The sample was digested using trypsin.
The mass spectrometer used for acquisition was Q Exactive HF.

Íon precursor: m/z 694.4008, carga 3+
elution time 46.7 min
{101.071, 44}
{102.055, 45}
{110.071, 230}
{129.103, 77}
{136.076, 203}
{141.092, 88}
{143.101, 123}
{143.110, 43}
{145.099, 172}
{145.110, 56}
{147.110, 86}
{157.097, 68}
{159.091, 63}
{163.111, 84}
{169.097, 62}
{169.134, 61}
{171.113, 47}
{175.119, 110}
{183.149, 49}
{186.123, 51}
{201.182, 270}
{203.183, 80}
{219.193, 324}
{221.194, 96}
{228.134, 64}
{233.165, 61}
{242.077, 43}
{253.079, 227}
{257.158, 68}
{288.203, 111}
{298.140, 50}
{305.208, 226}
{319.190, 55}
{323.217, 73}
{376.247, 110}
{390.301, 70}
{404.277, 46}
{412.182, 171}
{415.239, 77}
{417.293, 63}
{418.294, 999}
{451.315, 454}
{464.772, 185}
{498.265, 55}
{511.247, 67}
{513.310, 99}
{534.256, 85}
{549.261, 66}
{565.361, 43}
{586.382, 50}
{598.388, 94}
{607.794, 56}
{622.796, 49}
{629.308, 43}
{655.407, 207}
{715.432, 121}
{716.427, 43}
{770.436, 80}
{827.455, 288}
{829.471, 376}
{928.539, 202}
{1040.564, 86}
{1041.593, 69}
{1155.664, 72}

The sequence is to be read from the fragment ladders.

Precursor record: m/z 694.4008 | charge 3+ | neutral mass 2080.181 Da.

Reading from the C-terminal end, the y series starts at water plus a proton (19.018):
y1 451.315: +432.297 = K(+304.21)
y2 598.388: +147.073 = F
y3 655.407: +57.019 = G
y4 770.436: +115.029 = possibly D
y5 827.455: +57.019 = G
y ion 1040.564: +213.109 = tentatively G + R, or N + V, order unknown
Remaining mass between the last y ion and MH+: 1040.62 = an unassigned stretch

b ladder from the N-terminus, baseline proton = 1.007:
b1 418.294: +417.287 = L/I with the terminal +304.21
b3 586.382: +168.088 = tentatively A + P, order unknown
b4 715.432: +129.050 = E
b5 829.471: +114.039 = N
b6 928.539: +99.068 = V
b ion 1155.664: +227.125 = tentatively A + R, or L/I + N, or Q + V, order unknown

b 928.539 plus y 1040.564 differs from the neutral mass plus two protons by 113.09 = L/I
b 1155.664 plus y 1040.564 differs from the neutral mass plus two protons by 114.03 = possibly N, or G + G
b 1155.664 plus y 827.455 differs from the neutral mass plus two protons by 99.08 = V

The steps fix [+304.2054]-L[168.088]ENVL[114.03]VG[115.029]GFK[+304.2054], where a mass stands for residues that they leave open. Mass does not tell L from I, so L stands for either.

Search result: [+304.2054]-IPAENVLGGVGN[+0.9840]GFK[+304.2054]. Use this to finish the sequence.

The gap of 168.088 is PA, calculated 168.090.
The gap of 114.03 is GG, calculated 114.043.
The gap of 115.029 is N[+0.9840], calculated 115.027.
Peptide mass: 2080.178 Da (calculated).

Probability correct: 99%
Peak assignments: 451.315 -> y1, 598.388 -> y2, 655.407 -> y3, 770.436 -> y4, 827.455 -> y5, 1040.564 -> y8, 418.294 -> b1, 586.382 -> b3, 715.432 -> b4, 829.471 -> b5, 928.539 -> b6, 1155.664 -> b9, 390.301 -> a1, 228.134 -> internal-LGG, 298.140 -> internal-PAE, 412.182 -> internal-PAEN, 511.247 -> internal-PAENV, 102.055 -> imm(E)